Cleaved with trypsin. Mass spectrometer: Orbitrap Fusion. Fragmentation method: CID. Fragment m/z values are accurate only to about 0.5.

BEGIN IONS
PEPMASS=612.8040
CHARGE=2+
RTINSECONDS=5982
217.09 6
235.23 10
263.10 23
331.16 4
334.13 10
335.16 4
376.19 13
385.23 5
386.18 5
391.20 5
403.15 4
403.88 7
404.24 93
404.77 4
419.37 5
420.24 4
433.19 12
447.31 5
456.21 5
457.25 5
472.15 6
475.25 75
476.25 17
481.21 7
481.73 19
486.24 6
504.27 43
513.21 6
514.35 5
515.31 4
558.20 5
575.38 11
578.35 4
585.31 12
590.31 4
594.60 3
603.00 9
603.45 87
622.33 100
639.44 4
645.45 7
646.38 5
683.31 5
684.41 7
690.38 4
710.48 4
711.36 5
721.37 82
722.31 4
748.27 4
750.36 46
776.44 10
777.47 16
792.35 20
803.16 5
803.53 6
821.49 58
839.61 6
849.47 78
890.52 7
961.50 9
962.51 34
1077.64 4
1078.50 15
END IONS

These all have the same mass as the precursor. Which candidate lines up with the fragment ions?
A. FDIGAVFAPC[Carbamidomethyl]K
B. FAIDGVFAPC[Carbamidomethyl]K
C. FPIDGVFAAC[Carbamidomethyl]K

FDIGAVFAPC[Carbamidomethyl]K, choice A. Match counts for b and y ions: 17 for A, 11 for B and 4 for C.

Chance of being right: 99%
Fragment matches: {"a2": 235.23, "b2": 263.10, "b3": 376.19, "y3-H2O": 386.18, "y3": 404.24, "b4": 433.19, "y4": 475.25, "y4 isotope": 476.25, "y9(2+)": 481.73, "b5-H2O": 486.24, "b5": 504.27, "a6": 575.38, "b6-H2O": 585.31, "y5": 622.33, "y6": 721.37, "y6 isotope": 722.31, "b7": 750.36, "y7": 792.35, "b8-H2O": 803.53, "b8": 821.49, "y8": 849.47, "a9": 890.52, "y9": 962.51, "y10": 1077.64, "b10": 1078.50}